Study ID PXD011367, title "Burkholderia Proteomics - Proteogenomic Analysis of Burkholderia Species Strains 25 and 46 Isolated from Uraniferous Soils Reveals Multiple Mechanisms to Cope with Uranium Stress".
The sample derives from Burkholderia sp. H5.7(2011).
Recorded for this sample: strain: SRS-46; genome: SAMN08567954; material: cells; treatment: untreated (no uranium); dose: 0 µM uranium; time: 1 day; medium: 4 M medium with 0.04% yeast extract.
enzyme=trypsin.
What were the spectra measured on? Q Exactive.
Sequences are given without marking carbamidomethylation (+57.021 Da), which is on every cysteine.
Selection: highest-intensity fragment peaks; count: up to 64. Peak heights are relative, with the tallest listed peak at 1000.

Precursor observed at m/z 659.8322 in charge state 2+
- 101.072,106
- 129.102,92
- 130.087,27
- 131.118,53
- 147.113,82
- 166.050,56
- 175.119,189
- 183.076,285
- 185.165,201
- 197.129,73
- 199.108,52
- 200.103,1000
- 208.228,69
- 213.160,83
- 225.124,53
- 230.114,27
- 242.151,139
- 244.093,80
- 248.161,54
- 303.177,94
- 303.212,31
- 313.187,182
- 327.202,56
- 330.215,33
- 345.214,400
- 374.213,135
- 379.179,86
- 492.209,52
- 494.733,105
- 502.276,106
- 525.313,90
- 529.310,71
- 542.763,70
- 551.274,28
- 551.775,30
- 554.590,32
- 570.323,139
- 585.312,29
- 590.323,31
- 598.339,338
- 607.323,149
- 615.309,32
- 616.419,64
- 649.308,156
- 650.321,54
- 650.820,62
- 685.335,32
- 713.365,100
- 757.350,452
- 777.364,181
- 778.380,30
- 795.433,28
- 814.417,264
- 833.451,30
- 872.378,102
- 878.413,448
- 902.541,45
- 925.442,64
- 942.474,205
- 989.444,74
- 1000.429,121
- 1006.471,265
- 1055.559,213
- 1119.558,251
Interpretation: AQLQTQM[Oxidation]QAQR
Estimated confidence: 0.99
Modified residues: oxidation on M7
Chemical formula: C52H91N19O19S
Theoretical neutral mass: 1317.6459 Da
Order taken from the database: A1-Q2
Labelled peaks:
101.072 immonium Q
175.119 y1
183.076 b2-NH3
200.103 b2
230.114 internal-QT
242.151 internal-QL
303.177 y2
313.187 b3
374.213 y3
494.733 y8-H2O²⁺
502.276 y4
551.274 y9-H2O²⁺
551.775 y9-H2O²⁺ M+1
585.312 y5-CH4SO
615.309 y10-H2O²⁺
649.308 y5
650.820 parent-H2O²⁺
713.365 y6-CH4SO
777.364 y6
814.417 y7-CH4SO
878.413 y7
942.474 y8-CH4SO
989.444 y8-NH3
1006.471 y8
1055.559 y9-CH4SO
1119.558 y9